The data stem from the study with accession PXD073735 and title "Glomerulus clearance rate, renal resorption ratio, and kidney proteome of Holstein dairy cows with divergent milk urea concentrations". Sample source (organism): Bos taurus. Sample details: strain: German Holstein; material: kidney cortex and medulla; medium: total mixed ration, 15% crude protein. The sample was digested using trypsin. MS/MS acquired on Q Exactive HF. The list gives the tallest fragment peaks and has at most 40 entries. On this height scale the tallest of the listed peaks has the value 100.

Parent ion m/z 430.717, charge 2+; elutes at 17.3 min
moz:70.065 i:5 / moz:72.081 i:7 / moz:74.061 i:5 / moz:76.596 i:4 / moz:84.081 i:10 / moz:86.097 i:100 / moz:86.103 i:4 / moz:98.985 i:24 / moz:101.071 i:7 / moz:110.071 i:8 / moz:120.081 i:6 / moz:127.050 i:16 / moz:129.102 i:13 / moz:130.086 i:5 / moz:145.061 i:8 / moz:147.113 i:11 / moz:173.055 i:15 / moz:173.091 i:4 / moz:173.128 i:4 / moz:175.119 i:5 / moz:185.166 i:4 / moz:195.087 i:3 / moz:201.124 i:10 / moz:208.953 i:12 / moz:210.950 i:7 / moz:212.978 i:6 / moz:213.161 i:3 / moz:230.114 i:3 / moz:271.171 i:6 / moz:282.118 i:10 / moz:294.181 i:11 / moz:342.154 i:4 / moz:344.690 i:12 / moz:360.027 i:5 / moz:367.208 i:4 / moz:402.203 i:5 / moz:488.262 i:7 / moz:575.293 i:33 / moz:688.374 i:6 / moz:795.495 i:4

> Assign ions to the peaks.
* 147.113 = y1 +K
* 294.181 = y2 +F
* 488.262 = y4 +GH
* 575.293 = y5 +S
* 688.374 = y6 +L
* 344.690 = y6 2+
* 402.203 = y7 2+ +D
* 173.055 = b2 +GD
* 129.102 = y1-H2O
* 130.086 = y1-NH3
* 145.061 = a2
* 173.128 = internal LS-CO
* 195.087 = internal GH
* 201.124 = internal LS
* 282.118 = internal SGH
* 342.154 = internal GHF
* 84.081 = immonium K-NH3
* 86.097 = immonium L/I
* 110.071 = immonium H
* 120.081 = immonium F

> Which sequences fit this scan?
{"GDLSGHFK": "secure"}

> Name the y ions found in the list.
y1, y2, y4, y5, y6 and y7.

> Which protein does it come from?
Annexin A3 (ANXA3, Q3SWX7), residues 74 to 81 (other genes whose proteins hold it: 1).